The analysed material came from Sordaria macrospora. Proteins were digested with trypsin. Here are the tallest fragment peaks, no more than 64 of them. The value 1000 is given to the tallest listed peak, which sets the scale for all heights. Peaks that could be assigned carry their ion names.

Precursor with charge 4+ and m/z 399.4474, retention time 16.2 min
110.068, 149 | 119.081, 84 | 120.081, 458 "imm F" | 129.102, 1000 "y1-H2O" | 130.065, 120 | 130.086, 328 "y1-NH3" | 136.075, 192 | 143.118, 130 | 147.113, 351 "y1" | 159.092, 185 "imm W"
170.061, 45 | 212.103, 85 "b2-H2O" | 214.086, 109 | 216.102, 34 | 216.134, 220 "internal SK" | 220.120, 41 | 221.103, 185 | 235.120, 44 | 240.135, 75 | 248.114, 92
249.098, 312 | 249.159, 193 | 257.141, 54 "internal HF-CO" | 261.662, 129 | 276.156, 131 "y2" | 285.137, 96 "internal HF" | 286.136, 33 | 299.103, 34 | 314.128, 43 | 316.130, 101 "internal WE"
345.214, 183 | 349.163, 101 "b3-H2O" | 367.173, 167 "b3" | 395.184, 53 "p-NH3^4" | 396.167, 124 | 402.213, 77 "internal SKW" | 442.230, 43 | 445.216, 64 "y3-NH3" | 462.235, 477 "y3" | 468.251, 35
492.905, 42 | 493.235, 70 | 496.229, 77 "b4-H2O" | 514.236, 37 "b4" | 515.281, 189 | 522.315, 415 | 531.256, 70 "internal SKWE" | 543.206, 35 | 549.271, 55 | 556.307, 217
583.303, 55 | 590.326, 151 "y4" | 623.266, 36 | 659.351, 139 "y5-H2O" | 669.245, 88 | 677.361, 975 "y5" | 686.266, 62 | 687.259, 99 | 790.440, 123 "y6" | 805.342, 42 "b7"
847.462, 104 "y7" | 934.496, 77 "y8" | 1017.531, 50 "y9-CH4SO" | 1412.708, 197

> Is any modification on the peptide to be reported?
Yes, modified as follows: oxidation on M5.

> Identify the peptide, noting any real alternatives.
TQHFM[Oxidation]SGISKWEK
ID confidence: 99%

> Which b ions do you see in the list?
b3, b4 and b7.

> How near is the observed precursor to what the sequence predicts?
The computed m/z is 399.4475; the error is therefore -0.3 ppm.

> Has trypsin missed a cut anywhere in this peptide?
Missed after K10; count 1.